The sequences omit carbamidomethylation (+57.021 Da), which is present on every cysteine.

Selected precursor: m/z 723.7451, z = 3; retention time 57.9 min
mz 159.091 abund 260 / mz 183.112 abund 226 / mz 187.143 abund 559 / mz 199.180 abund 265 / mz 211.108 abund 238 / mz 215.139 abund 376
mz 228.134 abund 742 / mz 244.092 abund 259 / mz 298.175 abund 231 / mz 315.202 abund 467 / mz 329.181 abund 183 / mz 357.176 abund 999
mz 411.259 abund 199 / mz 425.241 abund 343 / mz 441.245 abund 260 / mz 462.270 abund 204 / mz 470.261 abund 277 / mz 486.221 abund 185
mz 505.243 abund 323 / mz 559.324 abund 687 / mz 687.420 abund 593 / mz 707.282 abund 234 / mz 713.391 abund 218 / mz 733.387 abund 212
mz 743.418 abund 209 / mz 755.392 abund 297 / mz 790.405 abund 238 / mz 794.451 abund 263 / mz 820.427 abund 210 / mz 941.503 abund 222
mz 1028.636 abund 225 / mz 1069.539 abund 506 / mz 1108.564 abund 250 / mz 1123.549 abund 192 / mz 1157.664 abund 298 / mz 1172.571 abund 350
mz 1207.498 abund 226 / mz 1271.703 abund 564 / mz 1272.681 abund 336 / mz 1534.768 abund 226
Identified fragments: 187.143 [internal LT-CO], 211.108 [b2-NH3], 215.139 [internal LT], 228.134 [b2], 244.092 [internal NE], 298.175 [y3-NH3], 315.202 [y3], 329.181 [a3], 357.176 [b3], 462.270 [y4], 470.261 [b4], 486.221 [internal INEE], 559.324 [y5], 687.420 [y6], 743.418 [y13++], 1157.664 [y10], 1271.703 [y11]
Peptide: LNELLTTINEELVKPFPAK [0.99]
PTMs: none
Chemical formula: C100H165N23O30
Matched intensity: 54%
Backbone bonds with an ion: 10 of 18
Protein: Transcriptional regulator, MarR family (HMP0721_1680, E6MHX5)
Organism: Pseudoramibacter alactolyticus
Observed mass: 2168.213 Da
Stretches of unproven order: L1-N2, L5-T6, T7-I8, E10-V13, P17-K19

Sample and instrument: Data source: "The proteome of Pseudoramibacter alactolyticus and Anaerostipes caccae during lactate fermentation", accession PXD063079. Species in the dataset: Anaerostipes caccae and Pseudoramibacter alactolyticus. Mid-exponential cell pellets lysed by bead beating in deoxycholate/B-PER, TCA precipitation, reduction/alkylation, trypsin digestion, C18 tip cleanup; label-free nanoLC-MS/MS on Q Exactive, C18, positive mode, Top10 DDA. The proteins had been digested by trypsin. These are HCD spectra acquired on Q Exactive.